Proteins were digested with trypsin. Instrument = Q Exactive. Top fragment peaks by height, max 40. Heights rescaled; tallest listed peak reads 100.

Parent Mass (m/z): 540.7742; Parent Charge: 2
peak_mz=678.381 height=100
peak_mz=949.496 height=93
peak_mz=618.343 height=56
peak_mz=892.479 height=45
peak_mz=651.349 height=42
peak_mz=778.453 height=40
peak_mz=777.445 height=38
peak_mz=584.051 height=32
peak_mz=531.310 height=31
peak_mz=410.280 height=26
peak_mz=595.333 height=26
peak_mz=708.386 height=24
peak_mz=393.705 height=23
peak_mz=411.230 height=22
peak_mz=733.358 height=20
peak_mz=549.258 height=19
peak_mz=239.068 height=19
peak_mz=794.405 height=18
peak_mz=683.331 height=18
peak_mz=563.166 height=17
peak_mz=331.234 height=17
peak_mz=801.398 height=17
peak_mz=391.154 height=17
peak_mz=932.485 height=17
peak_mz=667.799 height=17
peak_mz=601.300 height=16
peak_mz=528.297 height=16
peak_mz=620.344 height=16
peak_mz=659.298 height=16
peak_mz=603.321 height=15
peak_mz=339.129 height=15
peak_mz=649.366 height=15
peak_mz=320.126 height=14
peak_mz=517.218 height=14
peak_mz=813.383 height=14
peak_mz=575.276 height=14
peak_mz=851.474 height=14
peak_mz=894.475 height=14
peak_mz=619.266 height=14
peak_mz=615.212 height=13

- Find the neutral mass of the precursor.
  A neutral mass of 1079.534 Da follows from (m/z − 1.00728) × 2.

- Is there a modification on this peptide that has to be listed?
  No.

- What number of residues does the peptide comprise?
  Residue count: 10.

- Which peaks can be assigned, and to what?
  y6 678.381 | y9 949.496 | y8 892.479 | y7 777.445 | y5 531.310 | y3 331.234 | y9-17 932.485

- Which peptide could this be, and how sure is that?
  1) MGDVFAEIAK (confidence 99%)